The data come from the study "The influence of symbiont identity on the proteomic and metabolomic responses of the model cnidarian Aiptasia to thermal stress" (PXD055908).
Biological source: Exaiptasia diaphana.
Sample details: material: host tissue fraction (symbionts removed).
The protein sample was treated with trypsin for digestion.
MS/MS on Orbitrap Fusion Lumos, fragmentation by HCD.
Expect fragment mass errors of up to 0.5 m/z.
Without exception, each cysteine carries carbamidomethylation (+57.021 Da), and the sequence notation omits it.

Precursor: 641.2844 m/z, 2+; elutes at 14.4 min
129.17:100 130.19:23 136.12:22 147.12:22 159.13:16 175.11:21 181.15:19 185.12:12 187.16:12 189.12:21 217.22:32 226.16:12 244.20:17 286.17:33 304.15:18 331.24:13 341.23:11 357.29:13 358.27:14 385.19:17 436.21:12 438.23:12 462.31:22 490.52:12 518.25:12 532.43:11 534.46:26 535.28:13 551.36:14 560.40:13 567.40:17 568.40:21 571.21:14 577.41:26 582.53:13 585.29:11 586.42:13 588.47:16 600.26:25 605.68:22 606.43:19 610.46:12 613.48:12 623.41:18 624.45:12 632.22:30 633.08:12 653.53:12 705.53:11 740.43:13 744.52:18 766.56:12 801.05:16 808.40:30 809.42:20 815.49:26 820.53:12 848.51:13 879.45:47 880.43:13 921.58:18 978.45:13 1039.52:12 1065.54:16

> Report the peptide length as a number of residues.
Number of residues: 13.

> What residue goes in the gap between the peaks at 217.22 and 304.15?
The difference is 86.93, which corresponds to serine (S), residue mass 87.03.

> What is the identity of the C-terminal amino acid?
K, lysine.

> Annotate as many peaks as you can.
{"147.12": "y1+", "436.21": "y4+", "808.40": "y8+", "879.45": "y9+", "978.45": "y10+", "1065.54": "y11+", "217.22": "b2+", "304.15": "b3+", "129.17": "y1-H2O+", "286.17": "b3-H2O+", "385.19": "b4-H2O+", "189.12": "a2+", "632.22": "p-H2O++", "809.42": "y8+ M+1", "880.43": "y9+ M+1"}

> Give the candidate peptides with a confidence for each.
SESVAGDEAAAM[+15.9949]K (99%)

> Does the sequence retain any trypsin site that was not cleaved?
None.

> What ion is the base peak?
m/z 129.17, ion y1-H2O+, the last residue (K), charge 1+ after loss of water.

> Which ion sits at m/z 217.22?
The ion at m/z 217.22 is b2+, corresponding to the first 2 residues (SE), charge 1+.